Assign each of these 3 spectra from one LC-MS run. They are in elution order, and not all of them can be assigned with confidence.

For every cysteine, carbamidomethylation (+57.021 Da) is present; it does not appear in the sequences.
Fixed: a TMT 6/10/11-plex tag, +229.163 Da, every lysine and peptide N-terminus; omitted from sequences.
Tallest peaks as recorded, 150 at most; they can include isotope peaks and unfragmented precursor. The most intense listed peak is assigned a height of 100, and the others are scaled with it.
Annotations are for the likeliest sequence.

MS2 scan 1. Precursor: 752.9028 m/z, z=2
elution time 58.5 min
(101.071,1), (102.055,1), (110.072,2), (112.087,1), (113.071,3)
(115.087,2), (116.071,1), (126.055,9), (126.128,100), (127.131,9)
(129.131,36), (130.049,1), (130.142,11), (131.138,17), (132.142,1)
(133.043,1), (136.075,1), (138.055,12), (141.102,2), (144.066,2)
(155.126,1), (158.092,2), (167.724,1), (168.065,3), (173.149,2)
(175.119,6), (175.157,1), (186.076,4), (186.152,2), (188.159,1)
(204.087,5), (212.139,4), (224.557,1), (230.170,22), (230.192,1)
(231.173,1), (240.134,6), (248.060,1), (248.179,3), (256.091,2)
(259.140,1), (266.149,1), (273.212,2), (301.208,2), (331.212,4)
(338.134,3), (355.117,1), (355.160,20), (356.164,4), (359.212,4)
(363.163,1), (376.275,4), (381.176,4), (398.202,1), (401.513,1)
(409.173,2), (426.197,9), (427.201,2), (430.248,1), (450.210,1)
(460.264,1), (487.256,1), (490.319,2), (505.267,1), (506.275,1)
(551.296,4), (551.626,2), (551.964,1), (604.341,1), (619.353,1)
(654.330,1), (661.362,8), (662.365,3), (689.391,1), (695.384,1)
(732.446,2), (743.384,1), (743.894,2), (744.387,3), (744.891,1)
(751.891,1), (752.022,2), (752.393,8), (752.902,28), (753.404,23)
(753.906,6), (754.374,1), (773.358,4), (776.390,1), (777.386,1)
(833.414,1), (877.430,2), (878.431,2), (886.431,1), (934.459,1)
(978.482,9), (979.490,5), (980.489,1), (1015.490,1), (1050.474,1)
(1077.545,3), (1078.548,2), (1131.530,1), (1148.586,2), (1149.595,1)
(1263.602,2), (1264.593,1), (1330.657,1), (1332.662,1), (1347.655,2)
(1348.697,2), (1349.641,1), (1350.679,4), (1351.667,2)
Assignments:
imm. E	102.06
tag reporter	126.13
tag reporter	127.13
tag reporter	129.13
tag reporter	130.14
tag reporter	131.14
tag reporter 13C	132.14
cleaved tag	230.17
cleaved tag 13C	231.17
a1	331.21
b1	359.21
y1	376.28
b2	430.25
y2	490.32
y3	619.35
y4	732.45
parent-H2O++	743.89
parent-NH3++	744.39
parent-NH3++ 13C	744.89
parent++	752.90
parent++ 13C	753.40
parent++ 13C2	753.91
b5	773.36
b6	886.43
b7	1015.49
Leading candidate: EANNDLENK, 75% or something else, 25%

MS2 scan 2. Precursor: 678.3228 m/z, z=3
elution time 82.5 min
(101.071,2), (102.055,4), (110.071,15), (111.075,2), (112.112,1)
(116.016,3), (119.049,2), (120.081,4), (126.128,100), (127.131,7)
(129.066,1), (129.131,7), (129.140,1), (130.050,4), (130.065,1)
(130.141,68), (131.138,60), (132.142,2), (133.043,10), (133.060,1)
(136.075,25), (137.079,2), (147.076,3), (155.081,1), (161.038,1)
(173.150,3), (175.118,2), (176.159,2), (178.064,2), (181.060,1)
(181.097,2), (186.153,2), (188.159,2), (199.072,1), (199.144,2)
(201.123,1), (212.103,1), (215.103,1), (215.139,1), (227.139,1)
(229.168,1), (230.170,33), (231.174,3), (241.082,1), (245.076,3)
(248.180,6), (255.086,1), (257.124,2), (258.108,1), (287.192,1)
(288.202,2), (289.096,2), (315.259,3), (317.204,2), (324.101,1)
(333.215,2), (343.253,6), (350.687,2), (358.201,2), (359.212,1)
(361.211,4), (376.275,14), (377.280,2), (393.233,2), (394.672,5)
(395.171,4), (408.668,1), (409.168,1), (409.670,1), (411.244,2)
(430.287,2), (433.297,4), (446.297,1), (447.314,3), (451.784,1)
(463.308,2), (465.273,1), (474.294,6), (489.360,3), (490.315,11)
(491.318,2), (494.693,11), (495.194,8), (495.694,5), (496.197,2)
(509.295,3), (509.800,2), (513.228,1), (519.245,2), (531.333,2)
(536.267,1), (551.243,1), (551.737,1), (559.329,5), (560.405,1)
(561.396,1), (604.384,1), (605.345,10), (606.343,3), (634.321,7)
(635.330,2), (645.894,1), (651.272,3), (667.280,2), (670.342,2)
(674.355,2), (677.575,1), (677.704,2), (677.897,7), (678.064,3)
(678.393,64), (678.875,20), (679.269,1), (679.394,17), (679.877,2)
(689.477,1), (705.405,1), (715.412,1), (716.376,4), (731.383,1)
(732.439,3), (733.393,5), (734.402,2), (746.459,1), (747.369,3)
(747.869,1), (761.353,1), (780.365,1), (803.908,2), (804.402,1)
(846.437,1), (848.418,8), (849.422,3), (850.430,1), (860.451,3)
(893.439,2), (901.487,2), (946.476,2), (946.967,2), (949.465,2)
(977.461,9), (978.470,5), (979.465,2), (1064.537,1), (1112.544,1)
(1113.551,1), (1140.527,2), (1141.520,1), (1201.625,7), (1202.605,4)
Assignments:
imm. Q	101.07
imm. E	102.06
tag reporter	126.13
tag reporter	127.13
tag reporter	129.13
tag reporter	129.14
tag reporter	130.14
tag reporter	131.14
tag reporter 13C	132.14
imm. C(cam)	133.04
imm. Y	136.08
imm. Y 13C	137.08
cleaved tag	230.17
cleaved tag 13C	231.17
a1	333.22
b1	361.21
y1	376.28
y1 13C	377.28
y2	433.30
a2	446.30
b2	474.29
y3	490.32
y3 13C	491.32
y4	605.35
y4 13C	606.34
b3	634.32
b3 13C	635.33
y5-NH3	716.38
b4	733.39
b4 13C	734.40
b5	848.42
b5 13C	849.42
b5 13C2	850.43
y6	893.44
a6	949.47
b6	977.46
b6 13C	978.47
b6 13C2	979.47
b7	1140.53
b7 13C	1141.52
Leading candidate: MICVDEYCQN(+0.98)GGK, 90%
Modified residues: deamidation on N10
Molecular formula: C79[13C]8H139N19[15N]2O28S3
Theoretical neutral mass: 2031.9470 Da
Backbone bonds with an ion: 11 of 12
Source protein: VWFD domain-containing protein (F6WJD5)
Species: Equus caballus
Order not fixed by the main ion series: C8-Q9

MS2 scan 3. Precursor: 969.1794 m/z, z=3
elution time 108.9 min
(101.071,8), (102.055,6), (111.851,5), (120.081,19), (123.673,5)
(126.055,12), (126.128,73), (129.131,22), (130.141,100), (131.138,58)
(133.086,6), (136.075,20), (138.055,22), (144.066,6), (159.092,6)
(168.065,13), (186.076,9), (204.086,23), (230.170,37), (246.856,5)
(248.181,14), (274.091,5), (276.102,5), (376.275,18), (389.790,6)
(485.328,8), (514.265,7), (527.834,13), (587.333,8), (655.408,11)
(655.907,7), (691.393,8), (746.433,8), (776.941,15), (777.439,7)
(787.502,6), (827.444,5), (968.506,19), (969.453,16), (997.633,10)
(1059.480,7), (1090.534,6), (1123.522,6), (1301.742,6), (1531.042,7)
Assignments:
imm. Q	101.07
imm. E	102.06
tag reporter	126.13
tag reporter	129.13
tag reporter	130.14
tag reporter	131.14
imm. W	159.09
cleaved tag	230.17
y1	376.28
b6++	527.83
y3	691.39
b10++	776.94
b10++ 13C	777.44
b3	787.50
parent+++	968.51
b5	997.63
y7	1123.52
Leading candidate: KAEPLGPWSQVEGMEDWEK isolated at M+2, 90%
Modified residues: only the fixed ones
Molecular formula: C123[13C]12H206N27[15N]3O38S
Theoretical neutral mass: 2902.5144 Da
Backbone bonds with an ion: 7 of 18
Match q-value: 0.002
Source protein: Zinc-alpha-2-glycoprotein (AZGP1, A0A3Q2I8Y6)
Species: Equus caballus
Order not fixed by the main ion series: K1-E3, P4-L5, P7-Q10, V11-E12, G13-D16, W17-E18

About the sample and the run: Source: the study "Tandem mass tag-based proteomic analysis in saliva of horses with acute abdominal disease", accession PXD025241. The sample under study is from Equus caballus. Sample details: material: saliva; mixed conditions: acute abdominal disease and healthy horses with pooled internal standard. Proteins were subjected to digestion with trypsin. The measurements were made on Q Exactive Plus.